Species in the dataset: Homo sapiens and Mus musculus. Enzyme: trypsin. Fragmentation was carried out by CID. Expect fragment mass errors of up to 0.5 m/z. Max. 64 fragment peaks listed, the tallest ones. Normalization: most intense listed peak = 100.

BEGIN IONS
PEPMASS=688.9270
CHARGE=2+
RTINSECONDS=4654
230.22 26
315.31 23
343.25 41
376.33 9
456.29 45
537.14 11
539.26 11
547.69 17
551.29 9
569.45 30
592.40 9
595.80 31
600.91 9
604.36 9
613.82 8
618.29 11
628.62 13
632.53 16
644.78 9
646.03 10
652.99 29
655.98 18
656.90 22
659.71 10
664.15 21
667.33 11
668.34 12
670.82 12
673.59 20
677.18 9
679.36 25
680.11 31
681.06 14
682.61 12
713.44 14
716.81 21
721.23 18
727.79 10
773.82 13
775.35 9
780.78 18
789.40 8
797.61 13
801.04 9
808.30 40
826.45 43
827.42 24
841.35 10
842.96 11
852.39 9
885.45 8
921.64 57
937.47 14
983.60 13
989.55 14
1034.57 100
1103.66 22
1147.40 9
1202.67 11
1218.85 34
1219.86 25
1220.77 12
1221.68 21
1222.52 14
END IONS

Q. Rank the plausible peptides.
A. (tmt)-ILLSGIYNVR, probability 99%

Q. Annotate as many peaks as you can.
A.
315.31	a(1)+
343.25	b(1)+
456.29	b(2)+
551.29	y(4)+
569.45	b(3)+
664.15	y(5)+
680.11	precursor-H2O++
713.44	b(5)+
721.23	y(6)+
808.30	y(7)+
826.45	b(6)+
827.42	b(6)+ 13C
921.64	y(8)+
989.55	b(7)+
1034.57	y(9)+
1103.66	b(8)+
1202.67	b(9)+

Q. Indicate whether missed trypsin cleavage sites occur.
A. Zero.

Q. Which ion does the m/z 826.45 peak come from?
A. The ion observed at m/z 826.45 is b(6)+. It represents the first 6 residues (ILLSGI), charge 1+.

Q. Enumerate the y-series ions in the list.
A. y4, y5, y6, y7, y8 and y9.